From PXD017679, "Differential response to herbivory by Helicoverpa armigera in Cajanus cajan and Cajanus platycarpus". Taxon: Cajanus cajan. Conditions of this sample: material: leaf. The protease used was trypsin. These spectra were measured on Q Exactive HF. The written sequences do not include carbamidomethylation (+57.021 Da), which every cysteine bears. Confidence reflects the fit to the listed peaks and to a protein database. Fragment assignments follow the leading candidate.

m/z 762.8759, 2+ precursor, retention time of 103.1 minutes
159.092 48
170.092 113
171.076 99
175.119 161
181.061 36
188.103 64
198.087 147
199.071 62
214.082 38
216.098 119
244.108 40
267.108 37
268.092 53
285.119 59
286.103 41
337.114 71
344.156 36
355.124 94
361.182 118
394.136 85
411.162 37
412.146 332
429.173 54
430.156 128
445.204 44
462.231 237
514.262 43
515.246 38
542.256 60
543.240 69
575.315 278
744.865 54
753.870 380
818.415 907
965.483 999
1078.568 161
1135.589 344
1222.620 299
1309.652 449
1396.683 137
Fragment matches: 159.092 [imm. W] | 175.119 [y1+] | 188.103 [a2+] | 198.087 [b2-H2O+] | 199.071 [b2-NH3+] | 216.098 [b2+] | 244.108 [internal GW] | 285.119 [b3-H2O+] | 286.103 [b3-NH3+] | 344.156 [y3-NH3+] | 361.182 [y3+] | 429.173 [b5-H2O+] | 430.156 [b5-NH3+] | 445.204 [y4-NH3+] | 462.231 [y4+] | 542.256 [b6-H2O+] | 543.240 [b6-NH3+] | 575.315 [y5+] | 753.870 [prec-H2O++] | 818.415 [y7+] | 965.483 [y8+] | 1078.568 [y9+] | 1135.589 [y10+] | 1222.620 [y11+] | 1309.652 [y12+] | 1396.683 [y13+]
Interpretation: QSSSGLFGWLTGER [99%]
Chemical formula: C67H101N19O22; Calculated mass: 1523.7369 Da; Precursor mass error: +0.3 ppm; Explained intensity: 83%; Bonds covered: 11 of 13; Protein's organism: Cajanus cajan; Neutral mass: 1523.737 Da; Order not shown by the fragments: G8-W9, G12-E13